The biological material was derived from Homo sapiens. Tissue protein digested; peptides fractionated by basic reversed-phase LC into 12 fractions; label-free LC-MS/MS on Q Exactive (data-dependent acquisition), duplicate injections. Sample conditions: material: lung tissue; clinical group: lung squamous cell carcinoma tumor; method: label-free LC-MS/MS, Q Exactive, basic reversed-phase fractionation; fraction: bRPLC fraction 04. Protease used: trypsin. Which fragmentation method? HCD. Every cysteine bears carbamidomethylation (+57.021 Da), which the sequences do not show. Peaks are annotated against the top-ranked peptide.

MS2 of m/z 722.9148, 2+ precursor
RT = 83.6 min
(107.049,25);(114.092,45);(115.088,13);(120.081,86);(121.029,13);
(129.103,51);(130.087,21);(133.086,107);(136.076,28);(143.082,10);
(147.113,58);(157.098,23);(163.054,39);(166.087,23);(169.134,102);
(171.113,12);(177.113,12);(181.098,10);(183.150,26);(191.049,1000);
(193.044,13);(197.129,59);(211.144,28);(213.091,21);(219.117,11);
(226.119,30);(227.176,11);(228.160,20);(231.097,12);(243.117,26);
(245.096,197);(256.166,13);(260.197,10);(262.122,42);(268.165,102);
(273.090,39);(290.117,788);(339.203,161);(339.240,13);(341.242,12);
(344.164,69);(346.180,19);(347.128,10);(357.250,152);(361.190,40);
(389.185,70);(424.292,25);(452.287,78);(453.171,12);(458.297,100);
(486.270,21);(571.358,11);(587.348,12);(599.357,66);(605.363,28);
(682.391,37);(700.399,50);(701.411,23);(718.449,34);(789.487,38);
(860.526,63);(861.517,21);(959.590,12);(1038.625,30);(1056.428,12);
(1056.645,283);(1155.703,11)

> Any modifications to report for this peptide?
Yes. Reportable: carbamylation on the N-terminus and oxidation on M1.

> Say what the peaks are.
115.09 = int(AA-28); 120.08 = imm F; 129.10 = y1-18; 130.09 = y1-17; 143.08 = int(AA); 147.11 = y1; 163.05 = a1; 169.13 = int(VP-28); 171.11 = int(VA); 183.15 = int(PL-28); 191.05 = b1; 197.13 = int(VP); 211.14 = int(PL); 226.12 = b2-64; 256.17 = int(AAL); 260.20 = y2; 262.12 = a2; 268.17 = int(PVA); 290.12 = b2; 339.20 = int(PVAA); 339.24 = y3-18; 357.25 = y3; 361.19 = a3; 389.19 = b3; 452.29 = int(PVAAL); 458.30 = y4; 599.36 = int(PVAALF); 605.36 = y5; 718.45 = y6; 789.49 = y7; 860.53 = y8; 959.59 = y9; 1038.63 = y10-18; 1056.65 = y10; 1155.70 = y11

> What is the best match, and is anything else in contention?
[Carbamyl]-M[Oxidation]VVPVAALFTPLK
Match confidence: 99%
Other candidates: none

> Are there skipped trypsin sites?
The peptide contains none.

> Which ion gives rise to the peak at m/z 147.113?
It is y1 at m/z 147.113: the last residue (K), charge 1+.

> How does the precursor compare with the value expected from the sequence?
The error is -0.6 ppm relative to the theoretical m/z of 722.9153.